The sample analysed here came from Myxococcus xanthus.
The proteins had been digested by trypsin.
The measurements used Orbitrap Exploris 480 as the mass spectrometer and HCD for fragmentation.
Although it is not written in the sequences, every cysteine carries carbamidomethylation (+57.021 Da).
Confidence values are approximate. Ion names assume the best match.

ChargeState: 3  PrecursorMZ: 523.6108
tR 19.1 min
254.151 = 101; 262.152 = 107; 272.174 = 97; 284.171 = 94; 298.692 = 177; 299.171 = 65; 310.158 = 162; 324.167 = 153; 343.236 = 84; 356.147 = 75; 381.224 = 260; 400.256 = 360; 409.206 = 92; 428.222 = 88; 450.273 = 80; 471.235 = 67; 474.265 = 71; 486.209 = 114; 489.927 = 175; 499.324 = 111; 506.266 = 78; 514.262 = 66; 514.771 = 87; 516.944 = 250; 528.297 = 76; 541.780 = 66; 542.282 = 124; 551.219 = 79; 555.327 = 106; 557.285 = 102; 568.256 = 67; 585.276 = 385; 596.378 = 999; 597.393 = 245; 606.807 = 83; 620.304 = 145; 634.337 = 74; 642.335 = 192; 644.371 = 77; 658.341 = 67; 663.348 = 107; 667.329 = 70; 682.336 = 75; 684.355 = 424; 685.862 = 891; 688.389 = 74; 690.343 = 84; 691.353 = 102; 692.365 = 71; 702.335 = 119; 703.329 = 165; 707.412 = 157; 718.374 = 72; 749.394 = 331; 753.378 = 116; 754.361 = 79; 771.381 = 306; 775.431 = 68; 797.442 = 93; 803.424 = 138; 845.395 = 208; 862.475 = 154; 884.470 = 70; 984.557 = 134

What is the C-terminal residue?
The residue is lysine (K).

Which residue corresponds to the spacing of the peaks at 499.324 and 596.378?
The difference is 97.054, which corresponds to proline (P), residue mass 97.053.

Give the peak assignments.
254.151 [int PVG]; 298.692 [y6++]; 324.167 [int SHV]; 343.236 [y3]; 400.256 [y4]; 450.273 [int PVGPV]; 471.235 [int FSHV]; 486.209 [b4]; 499.324 [y5]; 557.285 [a5]; 568.256 [b5-NH3]; 585.276 [b5]; 596.378 [y6]; 682.336 [b6]; 707.412 [y7-NH3]; 845.395 [b7]; 984.557 [y9]

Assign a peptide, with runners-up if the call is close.
* NFSHVPYQPVGPVK (prob. 0.99)

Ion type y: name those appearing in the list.
y3, y4, y5, y6 and y9.

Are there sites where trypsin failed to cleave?
It has none.

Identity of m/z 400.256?
The peak at m/z 400.256 is assigned to y4, which represents the last 4 residues (GPVK), charge 1+.

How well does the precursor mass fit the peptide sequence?
Theoretical m/z = 523.6122, thus error = -2.6 ppm.